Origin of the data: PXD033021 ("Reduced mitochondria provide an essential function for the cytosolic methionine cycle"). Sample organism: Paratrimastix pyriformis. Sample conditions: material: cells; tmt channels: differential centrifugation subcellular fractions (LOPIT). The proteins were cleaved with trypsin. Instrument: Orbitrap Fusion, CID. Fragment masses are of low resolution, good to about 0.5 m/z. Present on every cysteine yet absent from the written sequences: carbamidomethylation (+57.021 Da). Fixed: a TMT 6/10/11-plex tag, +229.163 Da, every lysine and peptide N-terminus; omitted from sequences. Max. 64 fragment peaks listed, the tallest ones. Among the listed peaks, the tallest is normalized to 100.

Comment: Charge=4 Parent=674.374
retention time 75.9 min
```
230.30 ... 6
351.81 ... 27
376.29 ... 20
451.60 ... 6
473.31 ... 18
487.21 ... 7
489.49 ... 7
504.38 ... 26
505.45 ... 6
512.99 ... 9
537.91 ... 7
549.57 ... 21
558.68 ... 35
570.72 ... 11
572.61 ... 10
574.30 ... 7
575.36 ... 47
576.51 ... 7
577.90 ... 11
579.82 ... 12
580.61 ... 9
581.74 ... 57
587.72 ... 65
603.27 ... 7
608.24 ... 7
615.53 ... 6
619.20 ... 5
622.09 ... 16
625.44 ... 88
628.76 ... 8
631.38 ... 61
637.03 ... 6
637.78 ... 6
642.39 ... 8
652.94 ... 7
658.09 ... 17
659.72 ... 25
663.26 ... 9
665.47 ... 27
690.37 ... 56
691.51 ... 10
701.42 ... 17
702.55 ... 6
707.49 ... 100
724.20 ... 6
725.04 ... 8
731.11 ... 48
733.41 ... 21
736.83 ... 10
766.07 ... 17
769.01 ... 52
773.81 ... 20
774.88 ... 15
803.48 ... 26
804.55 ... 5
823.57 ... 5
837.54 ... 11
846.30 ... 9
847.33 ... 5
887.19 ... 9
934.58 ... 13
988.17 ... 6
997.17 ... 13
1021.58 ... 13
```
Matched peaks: y1 = 376.29; y2 = 504.38; y3 = 575.36; y4 = 690.37; y5 = 803.48; y6 = 934.58; y7 = 1021.58; y8^2 = 579.82; y9^2 = 615.53; y15^2 = 997.17; b2^2 = 351.81; b8^2 = 733.41; b9^2 = 769.01; b9^3 = 512.99; b10^2 = 837.54; b10^3 = 558.68; b11^3 = 587.72; b12^3 = 631.38; b14^3 = 707.49; b15^3 = 731.11; y2-NH3 = 487.21; y15-H2O^2 = 988.17; y2 M+1 = 505.45; y3 M+1 = 576.51; y4 M+1 = 691.51; y5 M+1 = 804.55
Proposed peptides: {"KDWQQAHLAHSMIDAQK": "confident, 99%"}
Elemental formula: C111[13C]12H195N30[15N]3O32S | Explained intensity: 57% | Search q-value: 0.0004 | Protein match: Plant auxin-responsive GH3 (PAPYR_1798, A0ABQ8UVT7) | Protein's organism: Paratrimastix pyriformis | Neutral mass: 2693.467 Da